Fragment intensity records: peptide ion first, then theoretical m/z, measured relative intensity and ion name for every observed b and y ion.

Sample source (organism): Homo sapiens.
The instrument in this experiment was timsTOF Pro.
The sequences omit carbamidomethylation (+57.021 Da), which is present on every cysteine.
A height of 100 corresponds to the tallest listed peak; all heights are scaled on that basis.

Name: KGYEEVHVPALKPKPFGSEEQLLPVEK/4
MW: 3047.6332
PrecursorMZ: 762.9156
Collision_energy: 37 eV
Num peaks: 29
276.155 37 y2
375.224 49 y3
422.203 78 b7²⁺
471.738 52 b8²⁺
472.277 100 y4
520.264 97 b9²⁺
555.783 38 b10²⁺
585.361 35 y5
607.272 30 b5
612.325 52 b11²⁺
676.372 43 b12²⁺
698.445 14 y6
706.341 57 b6
736.885 43 y13²⁺
826.503 29 y7
843.400 38 b7
849.459 26 y15²⁺
913.507 23 y16²⁺
942.468 58 b8
955.546 35 y8
970.049 43 y17²⁺
983.033 12 b18²⁺
1047.555 16 b19²⁺
1054.094 35 y19²⁺
1084.589 35 y9
1103.628 35 y20²⁺
1176.105 50 b21²⁺
1232.647 28 b22²⁺
1375.710 6 y12

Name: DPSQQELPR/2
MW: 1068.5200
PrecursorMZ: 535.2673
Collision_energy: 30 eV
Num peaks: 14
213.087 5 b2
272.172 35 y2
300.119 11 b3
385.256 31 y3
428.178 19 b4
514.298 63 y4
556.236 12 b5
642.357 100 y5
685.279 8 b6
770.416 53 y6
798.363 7 b7
857.448 70 y7
895.416 2 b8
954.500 3 y8

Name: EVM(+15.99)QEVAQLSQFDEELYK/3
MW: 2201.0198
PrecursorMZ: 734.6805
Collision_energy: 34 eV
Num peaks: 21
310.176 22 y2
376.154 81 b3
423.260 60 y3
472.224 100 y7²⁺
504.212 85 b4
536.253 37 y8²⁺
552.303 45 y4
633.255 53 b5
681.345 43 y5
700.341 78 y11²⁺
732.323 53 b6
796.372 33 y6
803.360 47 b7
931.419 70 b8
943.441 58 y7
987.462 44 y16²⁺
1044.503 13 b9
1071.499 19 y8
1131.535 66 b10
1158.531 22 y9
1470.711 25 y12

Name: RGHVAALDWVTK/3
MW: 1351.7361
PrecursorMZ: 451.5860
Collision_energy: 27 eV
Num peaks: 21
225.632 62 b4²⁺
248.160 32 y2
261.151 100 b5²⁺
296.669 51 b6²⁺
347.229 40 y3
351.189 89 b3
353.211 76 b7²⁺
410.725 40 b8²⁺
450.257 80 b4
452.250 29 y8²⁺
503.764 43 b9²⁺
521.294 47 b5
533.308 51 y4
592.331 31 b6
648.335 50 y5
705.415 31 b7
761.419 26 y6
820.442 41 b8
832.456 36 y7
903.493 37 y8
1006.522 24 b9

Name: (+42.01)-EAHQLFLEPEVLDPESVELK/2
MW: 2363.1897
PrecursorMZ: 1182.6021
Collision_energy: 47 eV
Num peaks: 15
260.197 80 y2
380.156 82 b3
508.215 72 b4
575.340 28 y5
621.299 60 b5
768.367 100 b6
801.435 82 y7
881.452 37 b7
916.462 29 y8
1010.494 70 b8
1029.546 56 y9
1257.657 27 y11
1335.658 37 b11
1354.710 55 y12
1483.753 46 y13